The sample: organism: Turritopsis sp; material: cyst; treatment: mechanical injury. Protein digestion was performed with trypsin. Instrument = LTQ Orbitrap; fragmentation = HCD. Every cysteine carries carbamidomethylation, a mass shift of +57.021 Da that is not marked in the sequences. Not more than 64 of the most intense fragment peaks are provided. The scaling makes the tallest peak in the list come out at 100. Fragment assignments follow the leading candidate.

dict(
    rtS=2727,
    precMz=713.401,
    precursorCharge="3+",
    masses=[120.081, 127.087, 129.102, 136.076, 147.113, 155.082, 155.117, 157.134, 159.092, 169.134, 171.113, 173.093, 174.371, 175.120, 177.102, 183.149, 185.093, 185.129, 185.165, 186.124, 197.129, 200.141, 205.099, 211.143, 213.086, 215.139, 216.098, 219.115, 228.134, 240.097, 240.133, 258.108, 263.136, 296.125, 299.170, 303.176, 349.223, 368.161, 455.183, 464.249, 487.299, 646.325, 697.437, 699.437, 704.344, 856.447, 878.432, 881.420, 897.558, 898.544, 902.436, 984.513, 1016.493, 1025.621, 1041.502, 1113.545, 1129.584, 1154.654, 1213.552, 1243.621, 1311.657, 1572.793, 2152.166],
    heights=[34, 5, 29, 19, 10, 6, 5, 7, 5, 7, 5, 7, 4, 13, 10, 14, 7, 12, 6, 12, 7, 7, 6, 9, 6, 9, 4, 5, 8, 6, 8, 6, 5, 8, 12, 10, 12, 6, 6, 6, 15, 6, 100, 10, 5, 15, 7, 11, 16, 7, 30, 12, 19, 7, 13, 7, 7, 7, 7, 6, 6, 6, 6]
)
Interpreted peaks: 697.437: y(7); 120.081: F immonium; 897.558: y(9); 487.299: y(5); 856.447: b(8); 175.120: y(1); 984.513: b(9); 349.223: y(7)++; 177.102: a(2); 303.176: y(3); 1154.654: y(11); 1113.545: b(10); 1025.621: y(10); 205.099: b(2); 646.325: b(6)
Call: GFEKPSPIQEQSIPIALAGR, probability 90%
Share of listed intensity explained: 39%
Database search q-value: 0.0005
Residues whose order the peaks leave open: G1-F2, E3-S6, P7-I8, S12-I13, P14-I15, A16-L17, A18-G19